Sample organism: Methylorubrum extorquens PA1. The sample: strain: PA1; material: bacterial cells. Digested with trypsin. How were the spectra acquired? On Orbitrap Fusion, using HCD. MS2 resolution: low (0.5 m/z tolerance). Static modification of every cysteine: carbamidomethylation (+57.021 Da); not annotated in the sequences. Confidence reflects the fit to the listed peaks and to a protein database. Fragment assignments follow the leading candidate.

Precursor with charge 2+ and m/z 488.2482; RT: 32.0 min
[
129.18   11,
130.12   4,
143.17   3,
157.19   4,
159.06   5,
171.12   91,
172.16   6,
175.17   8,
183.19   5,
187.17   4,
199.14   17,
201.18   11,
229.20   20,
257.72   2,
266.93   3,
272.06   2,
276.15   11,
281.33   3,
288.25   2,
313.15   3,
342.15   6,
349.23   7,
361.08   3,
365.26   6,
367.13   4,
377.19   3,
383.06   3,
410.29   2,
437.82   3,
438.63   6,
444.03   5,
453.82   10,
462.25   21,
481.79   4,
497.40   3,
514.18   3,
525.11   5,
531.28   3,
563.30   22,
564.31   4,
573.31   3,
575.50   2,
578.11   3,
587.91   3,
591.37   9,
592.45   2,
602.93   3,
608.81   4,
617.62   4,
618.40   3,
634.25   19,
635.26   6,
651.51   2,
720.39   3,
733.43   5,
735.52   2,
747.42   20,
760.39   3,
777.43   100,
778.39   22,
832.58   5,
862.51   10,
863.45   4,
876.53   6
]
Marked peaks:
y1: 175.17
y3: 462.25
y4: 591.37
y5: 720.39
y6: 777.43
y7: 876.53
b2: 199.14
y1-H2O: 157.19
y4-H2O: 573.31
y6-NH3: 760.39
a2: 171.12
Imm-W: 159.06
y4+i: 592.45
y6+i: 778.39
Shortlist:
* VVGEETWR | very high, 99%
Modifications: none; Precursor error: -0.3 ppm; Explained intensity: 51%; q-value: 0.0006; Protein: Alpha-1,4-glucan:maltose-1-phosphate maltosyltransferase (glgE, A0A1S1P9N9); Position in protein: 528-535; Taxon: Methylorubrum extorquens; Measured neutral mass: 974.482 Da; Order taken from the database: T6-W7